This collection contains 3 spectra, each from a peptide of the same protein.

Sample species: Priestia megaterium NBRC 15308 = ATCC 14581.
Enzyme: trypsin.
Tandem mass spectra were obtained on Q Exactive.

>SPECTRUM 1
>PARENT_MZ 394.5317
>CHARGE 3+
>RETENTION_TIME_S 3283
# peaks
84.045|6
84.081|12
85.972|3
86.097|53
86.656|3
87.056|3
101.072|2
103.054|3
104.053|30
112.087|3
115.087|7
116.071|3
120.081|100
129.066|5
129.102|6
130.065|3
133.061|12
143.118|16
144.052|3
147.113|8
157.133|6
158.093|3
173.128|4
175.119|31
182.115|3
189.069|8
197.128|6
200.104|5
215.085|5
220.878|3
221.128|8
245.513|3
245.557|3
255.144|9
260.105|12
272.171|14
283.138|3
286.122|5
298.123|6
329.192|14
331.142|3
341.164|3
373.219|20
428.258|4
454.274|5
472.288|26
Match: MGAAMTFVTPR (confidence 0.99)
Fragment matches: internal GA-28 = 101.07 | immonium M = 104.05 | immonium R-17 = 112.09 | immonium F = 120.08 | internal GA = 129.07 | y1-17 = 158.09 | y1 = 175.12 | b2 = 189.07 | internal GAA = 200.10 | y2-17 = 255.14 | b3 = 260.11 | y2 = 272.17 | b4 = 331.14 | y3 = 373.22 | y4-18 = 454.27 | y4 = 472.29

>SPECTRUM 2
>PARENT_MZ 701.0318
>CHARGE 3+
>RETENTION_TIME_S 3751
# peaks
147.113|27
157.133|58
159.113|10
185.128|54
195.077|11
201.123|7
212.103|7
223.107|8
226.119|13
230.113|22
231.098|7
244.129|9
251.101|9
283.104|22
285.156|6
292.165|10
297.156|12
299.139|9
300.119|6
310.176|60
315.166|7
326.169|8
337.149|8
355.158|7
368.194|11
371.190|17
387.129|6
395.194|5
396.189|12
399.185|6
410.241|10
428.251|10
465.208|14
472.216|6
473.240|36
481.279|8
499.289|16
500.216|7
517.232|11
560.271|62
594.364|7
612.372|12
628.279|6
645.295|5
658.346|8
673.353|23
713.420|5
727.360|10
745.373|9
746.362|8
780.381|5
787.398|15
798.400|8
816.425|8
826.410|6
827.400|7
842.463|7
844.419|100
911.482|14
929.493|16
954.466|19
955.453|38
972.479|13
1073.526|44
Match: IAADKLTESVTQGNLSYYK (confidence 0.99)
Fragment matches: y1 = 147.11 | a2 = 157.13 | b2 = 185.13 | internal VT = 201.12 | internal TQ-18 = 212.10 | internal SY-28 = 223.11 | internal TQ = 230.11 | internal TE = 231.10 | internal DK = 244.13 | internal SY = 251.10 | internal GNL = 285.16 | y2-18 = 292.17 | y2 = 310.18 | internal ADK = 315.17 | b4 = 371.19 | internal ADKL = 428.25 | y3 = 473.24 | b5-18 = 481.28 | b5 = 499.29 | y4 = 560.27 | b6-18 = 594.36 | b6 = 612.37 | y5 = 673.35 | b7 = 713.42 | y6 = 787.40 | y7-18 = 826.41 | y7-17 = 827.40 | b8 = 842.46 | y7 = 844.42 | b9-18 = 911.48 | b9 = 929.49 | y8-18 = 954.47 | y8-17 = 955.45 | y8 = 972.48 | y9 = 1073.53

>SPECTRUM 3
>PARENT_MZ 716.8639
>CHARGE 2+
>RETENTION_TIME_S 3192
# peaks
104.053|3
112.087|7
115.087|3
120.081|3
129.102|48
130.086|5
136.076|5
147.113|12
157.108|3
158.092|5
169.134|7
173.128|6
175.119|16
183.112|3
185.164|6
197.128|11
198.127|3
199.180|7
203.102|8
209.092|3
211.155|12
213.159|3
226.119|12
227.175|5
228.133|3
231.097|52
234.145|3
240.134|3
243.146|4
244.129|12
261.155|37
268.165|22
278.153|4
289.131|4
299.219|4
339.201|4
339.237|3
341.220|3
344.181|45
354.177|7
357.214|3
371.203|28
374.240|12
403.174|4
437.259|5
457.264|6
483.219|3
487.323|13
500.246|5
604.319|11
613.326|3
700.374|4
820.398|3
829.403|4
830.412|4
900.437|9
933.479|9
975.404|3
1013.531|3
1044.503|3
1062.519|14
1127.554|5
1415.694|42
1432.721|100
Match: RVDELSEALNMR (confidence 0.99)
Fragment matches: immonium M = 104.05 | immonium R-17 = 112.09 | y1-18 = 157.11 | y1-17 = 158.09 | y1 = 175.12 | y2-17 = 289.13 | b3-17 = 354.18 | b3 = 371.20 | y3-17 = 403.17 | b4-17 = 483.22 | b4 = 500.25 | y5 = 604.32 | b5 = 613.33 | y7 = 820.40 | b7 = 829.40 | b8 = 900.44 | y8 = 933.48 | b9 = 1013.53 | y9-18 = 1044.50 | y9 = 1062.52 | b10 = 1127.55 | prec = 1432.72

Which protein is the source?
DEAD-box ATP-dependent RNA helicase CshA (cshA, A0A0B6AW52).

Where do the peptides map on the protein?
RVDELSEALNMR (252-263), MGAAMTFVTPR (337-347), IAADKLTESVTQGNLSYYK (381-399).

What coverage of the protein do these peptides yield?
Coverage = 42/503 residues = 8%.